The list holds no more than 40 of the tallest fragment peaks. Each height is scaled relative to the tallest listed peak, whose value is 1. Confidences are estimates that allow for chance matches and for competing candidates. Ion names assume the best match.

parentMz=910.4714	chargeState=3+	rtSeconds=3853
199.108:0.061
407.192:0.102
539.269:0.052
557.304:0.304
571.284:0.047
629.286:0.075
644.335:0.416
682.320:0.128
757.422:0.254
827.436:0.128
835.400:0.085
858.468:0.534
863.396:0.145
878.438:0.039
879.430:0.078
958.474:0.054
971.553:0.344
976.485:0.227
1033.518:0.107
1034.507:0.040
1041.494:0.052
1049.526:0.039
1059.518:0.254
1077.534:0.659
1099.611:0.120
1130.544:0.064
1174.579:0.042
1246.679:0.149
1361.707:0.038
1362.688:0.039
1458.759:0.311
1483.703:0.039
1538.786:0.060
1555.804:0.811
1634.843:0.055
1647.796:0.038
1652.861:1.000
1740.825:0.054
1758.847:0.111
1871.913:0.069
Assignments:
y5: 557.30
y6: 644.34
y7: 757.42
y8: 858.47
y9: 971.55
y10: 1099.61
y11: 1246.68
y12: 1361.71
y13: 1458.76
y14: 1555.80
y15: 1652.86
b2: 199.11
b6: 629.29
b8: 863.40
b9: 976.49
b10: 1077.53
b10++: 539.27
b11: 1174.58
b14: 1483.70
b16: 1758.85
b17: 1871.91
y14-NH3: 1538.79
y15-H2O: 1634.84
b9-H2O: 958.47
b10-H2O: 1059.52
b16-H2O: 1740.83
a8: 835.40
internal PPPD: 407.19
internal PPPDFQ: 682.32
First choice: TPTSQNPHLTPPPDFQLTLSPSPTR
ID confidence: secure
Chemical formula: C121H189N33O39
Calculated monoisotopic mass: 2728.3820 Da
Protein's organism: Sordaria macrospora

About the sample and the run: The sample under study is from Sordaria macrospora. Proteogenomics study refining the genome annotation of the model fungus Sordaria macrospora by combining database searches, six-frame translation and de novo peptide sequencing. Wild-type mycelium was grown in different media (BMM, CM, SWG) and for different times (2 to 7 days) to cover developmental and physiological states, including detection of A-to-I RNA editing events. Experimental condition: strain: R19027 (wild type); genotype: wild type; genome: PRJNA391581; material: mycelium; time: 7 days; medium: BMM liquid medium; method: trypsin digestion, pH 8. Digested with trypsin.